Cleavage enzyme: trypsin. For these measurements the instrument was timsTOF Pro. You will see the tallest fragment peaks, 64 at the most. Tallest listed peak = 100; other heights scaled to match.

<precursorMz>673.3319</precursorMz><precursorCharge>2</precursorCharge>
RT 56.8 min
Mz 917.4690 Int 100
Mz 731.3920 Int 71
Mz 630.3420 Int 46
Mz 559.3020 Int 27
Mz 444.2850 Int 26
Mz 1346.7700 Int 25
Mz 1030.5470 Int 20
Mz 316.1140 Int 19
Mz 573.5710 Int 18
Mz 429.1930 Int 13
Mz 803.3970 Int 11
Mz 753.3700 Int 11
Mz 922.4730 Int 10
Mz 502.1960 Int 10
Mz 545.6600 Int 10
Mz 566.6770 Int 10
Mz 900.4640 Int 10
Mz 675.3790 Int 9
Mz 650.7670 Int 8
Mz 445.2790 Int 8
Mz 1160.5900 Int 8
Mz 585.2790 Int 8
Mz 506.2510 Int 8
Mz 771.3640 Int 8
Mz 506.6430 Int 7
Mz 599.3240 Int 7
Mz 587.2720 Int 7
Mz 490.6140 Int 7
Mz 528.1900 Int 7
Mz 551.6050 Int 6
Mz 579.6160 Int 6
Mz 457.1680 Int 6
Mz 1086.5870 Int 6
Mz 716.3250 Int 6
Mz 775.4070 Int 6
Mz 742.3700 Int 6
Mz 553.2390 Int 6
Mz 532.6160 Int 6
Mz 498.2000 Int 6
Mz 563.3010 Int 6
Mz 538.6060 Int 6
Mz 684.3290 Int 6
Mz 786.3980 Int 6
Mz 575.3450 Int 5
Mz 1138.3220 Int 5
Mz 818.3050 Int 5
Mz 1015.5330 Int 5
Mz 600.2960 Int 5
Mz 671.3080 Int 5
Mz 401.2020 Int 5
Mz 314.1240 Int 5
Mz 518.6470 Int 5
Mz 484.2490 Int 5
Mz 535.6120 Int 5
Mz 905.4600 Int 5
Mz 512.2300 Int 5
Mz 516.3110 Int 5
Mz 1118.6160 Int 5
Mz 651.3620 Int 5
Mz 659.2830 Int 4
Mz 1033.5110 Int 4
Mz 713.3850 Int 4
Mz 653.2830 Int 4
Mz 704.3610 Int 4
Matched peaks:
| m/z | ion |
|---|---|
| 444.2850 | y4 |
| 559.3020 | y5 |
| 630.3420 | y6 |
| 731.3920 | y7 |
| 917.4690 | y8 |
| 1030.5470 | y9 |
| 316.1140 | b3 |
| 429.1930 | b4 |
| 716.3250 | b6 |
| 713.3850 | y7-H2O |
| 900.4640 | y8-NH3 |
| 401.2020 | a4 |
What it could be: {"DAEIWTADPSIK": 0.99}
Modified residues: none | Formula: C60H92N14O21 | Calculated monoisotopic mass: 1344.6561 Da | Mass error: -5.1 ppm | Bond coverage: 6 of 11 | Order not shown by the fragments: D1-E3, P9-K12